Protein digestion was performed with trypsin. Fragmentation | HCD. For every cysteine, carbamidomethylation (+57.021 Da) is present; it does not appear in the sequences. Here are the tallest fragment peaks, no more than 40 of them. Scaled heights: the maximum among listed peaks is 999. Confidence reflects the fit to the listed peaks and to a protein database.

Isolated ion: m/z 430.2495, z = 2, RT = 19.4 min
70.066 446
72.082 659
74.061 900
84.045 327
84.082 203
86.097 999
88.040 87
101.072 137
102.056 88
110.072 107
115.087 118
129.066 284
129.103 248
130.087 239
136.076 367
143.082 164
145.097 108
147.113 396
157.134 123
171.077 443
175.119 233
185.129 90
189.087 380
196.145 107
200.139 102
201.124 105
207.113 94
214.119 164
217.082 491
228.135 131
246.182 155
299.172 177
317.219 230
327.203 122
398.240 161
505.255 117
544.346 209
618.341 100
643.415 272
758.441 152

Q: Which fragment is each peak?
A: y1 +K = 147.113, y2 +V = 246.182, y3 +A = 317.219, y5 +NI = 544.346, y6 +V = 643.415, y7 +D = 758.441, b2 +TD = 217.082, y1-H2O = 129.103, y1-NH3 = 130.087, a1 = 74.061, a2 = 189.087, IA-CO internal = 157.134, IA internal = 185.129, NI-CO internal = 200.139, VN internal = 214.119, NI internal = 228.135, NIA internal = 299.172, VNI internal = 327.203, VNIA internal = 398.240, Imm-V = 72.082, Imm-K-NH3 = 84.082, Imm-L/I = 86.097, Imm-D = 88.040

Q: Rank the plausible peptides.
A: TDVNIAVK (secure)

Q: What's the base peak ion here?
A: That's Imm-L/I at m/z 86.097, in other words the immonium ion of leucine or isoleucine.

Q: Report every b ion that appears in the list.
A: b2.

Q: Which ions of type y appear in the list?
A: y1, y2, y3, y5, y6 and y7.